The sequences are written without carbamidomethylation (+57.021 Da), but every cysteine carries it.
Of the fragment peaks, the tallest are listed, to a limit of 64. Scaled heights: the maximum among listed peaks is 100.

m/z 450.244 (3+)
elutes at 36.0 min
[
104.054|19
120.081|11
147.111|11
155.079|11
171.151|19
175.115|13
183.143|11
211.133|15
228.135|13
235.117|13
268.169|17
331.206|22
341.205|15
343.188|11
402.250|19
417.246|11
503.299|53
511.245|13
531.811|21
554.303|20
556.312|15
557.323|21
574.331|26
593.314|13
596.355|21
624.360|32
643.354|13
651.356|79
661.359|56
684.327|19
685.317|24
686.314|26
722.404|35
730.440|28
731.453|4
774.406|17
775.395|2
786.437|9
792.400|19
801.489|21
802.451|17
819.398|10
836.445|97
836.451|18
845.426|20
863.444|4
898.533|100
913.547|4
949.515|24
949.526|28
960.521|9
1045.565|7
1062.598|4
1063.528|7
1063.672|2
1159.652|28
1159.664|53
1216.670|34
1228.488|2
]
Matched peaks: y1 +R = 175.115, y3 +VG = 331.206, y4 +A = 402.250, y5 +T = 503.299, y6 +A = 574.331, y7 +S = 661.359, y8 +M = 792.400, y9 +A = 863.444, y11 +SI = 1063.528, b6 = 557.323, b8 +MS = 775.395, y6-18 = 556.312, y7-18 = 643.354, y8-18 = 774.406, y9-18 = 845.426, y11-18 = 1045.565, b3-18 = 268.169, a2 = 171.151, int(AVG) = 228.135, imm(M) = 104.054
Best hit: VVSSIAMSATAVGR - almost certain, 99%
Elemental formula: C56H101N17O19S; Calculated monoisotopic mass: 1347.7180 Da; Explained intensity: 30%; Bond coverage: 9 of 13; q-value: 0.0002; Neutral mass: 1347.710 Da; Residues whose order the peaks leave open: V1-S3, S4-I5, V12-G13

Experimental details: The digesting enzyme was trypsin.